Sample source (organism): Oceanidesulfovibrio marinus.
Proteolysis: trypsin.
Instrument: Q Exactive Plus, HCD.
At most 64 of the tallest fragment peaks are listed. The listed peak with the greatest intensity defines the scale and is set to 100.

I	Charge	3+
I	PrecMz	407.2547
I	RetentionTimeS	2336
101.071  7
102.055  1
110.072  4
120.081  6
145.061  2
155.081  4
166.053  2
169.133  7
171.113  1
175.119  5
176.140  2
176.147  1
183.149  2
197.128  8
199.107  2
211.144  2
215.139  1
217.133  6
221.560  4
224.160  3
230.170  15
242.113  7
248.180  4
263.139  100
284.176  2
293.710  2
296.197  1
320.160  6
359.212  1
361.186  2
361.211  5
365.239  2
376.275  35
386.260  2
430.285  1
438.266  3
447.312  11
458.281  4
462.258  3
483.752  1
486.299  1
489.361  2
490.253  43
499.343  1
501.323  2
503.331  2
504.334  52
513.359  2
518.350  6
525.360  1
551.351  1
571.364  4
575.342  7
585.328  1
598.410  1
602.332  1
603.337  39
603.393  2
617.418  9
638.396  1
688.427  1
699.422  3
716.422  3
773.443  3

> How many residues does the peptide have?
Residues: 7.

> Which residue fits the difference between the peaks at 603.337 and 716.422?
The difference is 113.085, which corresponds to leucine or isoleucine (L/I), residue mass 113.084.

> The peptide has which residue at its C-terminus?
K, lysine.

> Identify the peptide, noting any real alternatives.
1. [+229.1629]-MELLGAK[+229.1629] (confidence 0.95)

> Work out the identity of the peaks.
102.055 is imm. E; 171.113 is internal LG; 224.160 is y2(2+); 230.170 is tag ion; 361.211 is b1; 376.275 is y1; 447.312 is y2; 462.258 is a2; 490.253 is b2; 504.334 is y3; 575.342 is a3; 585.328 is b3-H2O; 603.337 is b3; 617.418 is y4; 688.427 is a4; 716.422 is b4; 773.443 is b5

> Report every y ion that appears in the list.
y1, y2, y3 and y4.

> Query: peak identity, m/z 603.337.
That's b3 at m/z 603.337, in other words the first 3 residues (MEL), charge 1+.

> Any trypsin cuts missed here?
The peptide contains none.

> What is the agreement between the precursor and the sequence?
The expected m/z is 407.2543, making the error +0.9 ppm.